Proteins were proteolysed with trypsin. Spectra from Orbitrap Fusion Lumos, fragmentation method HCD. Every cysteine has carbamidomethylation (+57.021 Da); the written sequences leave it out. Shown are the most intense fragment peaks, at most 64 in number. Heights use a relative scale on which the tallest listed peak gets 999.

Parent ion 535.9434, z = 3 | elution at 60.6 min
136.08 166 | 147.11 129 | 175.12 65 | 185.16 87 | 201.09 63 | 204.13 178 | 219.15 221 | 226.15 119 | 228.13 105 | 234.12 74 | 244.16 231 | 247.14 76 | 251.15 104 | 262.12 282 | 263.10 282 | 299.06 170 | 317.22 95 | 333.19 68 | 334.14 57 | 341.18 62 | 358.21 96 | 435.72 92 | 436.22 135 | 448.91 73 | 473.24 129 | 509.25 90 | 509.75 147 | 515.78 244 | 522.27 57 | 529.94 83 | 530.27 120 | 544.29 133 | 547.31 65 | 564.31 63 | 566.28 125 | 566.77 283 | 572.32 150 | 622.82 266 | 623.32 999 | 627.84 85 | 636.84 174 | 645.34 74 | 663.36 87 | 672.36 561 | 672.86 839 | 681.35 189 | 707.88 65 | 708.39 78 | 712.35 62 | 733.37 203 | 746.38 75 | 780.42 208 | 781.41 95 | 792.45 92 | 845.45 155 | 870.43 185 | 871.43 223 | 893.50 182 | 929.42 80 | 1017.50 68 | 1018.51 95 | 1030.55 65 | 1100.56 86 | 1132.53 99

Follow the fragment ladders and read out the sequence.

For the precursor at m/z 535.9434 in charge state 3+, the neutral mass is 1604.808 Da.

Reading the y ions from the C-terminus, with water plus a proton (19.018) as the start:
y1 147.11: +128.09 = K
y2 244.16: +97.05 = P
y3 358.21: +114.05 = N
y4 544.29: +186.08 = W
y5 681.35: +137.06 = H
y6 780.42: +99.07 = V
y7 893.50: +113.08 = L/I
y8 1030.55: +137.05 = H
From the last y ion to the intact peptide (MH+): 575.27 = a stretch that the mass alone does not identify

b ladder as read from the N-terminus, with a proton (1.007) as the base:
b2 263.10: +262.09 = perhaps D + F, or M + M (order unknown)
b3 334.14: +71.04 = A

Between the cleavages of b 334.14 and y 1030.55, by the precursor mass: 242.13 = perhaps E + L/I, or K + N (order unknown)

These steps get as far as <262.09>A<242.13>HLVHWNPK, leaving the gaps open. I and L are not distinguished.

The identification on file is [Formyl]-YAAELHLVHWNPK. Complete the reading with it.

[Formyl]-YA accounts for the 262.09 gap (calc. 262.095).
EL accounts for the 242.13 gap (calc. 242.127).
The whole peptide comes to 1604.810 Da, against 1604.808 measured.

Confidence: 85%
Identified fragments: 136.08 (Imm-Y), 147.11 (y1+), 226.15 (y2-H2O+), 244.16 (y2+), 263.10 (b2+), 334.14 (b3+), 341.18 (y5++), 358.21 (y3+), 515.78 (y8++), 529.94 (p-H2O+++), 530.27 (p-H2O+++ isotope), 544.29 (y4+), 572.32 (y9++), 627.84 (y10-H2O++), 636.84 (y10++), 663.36 (y11-H2O++), 672.36 (y11++), 672.86 (y11++ isotope), 681.35 (y5+), 707.88 (y12++), 708.39 (y12++ isotope), 780.42 (y6+), 893.50 (y7+), 1030.55 (y8+)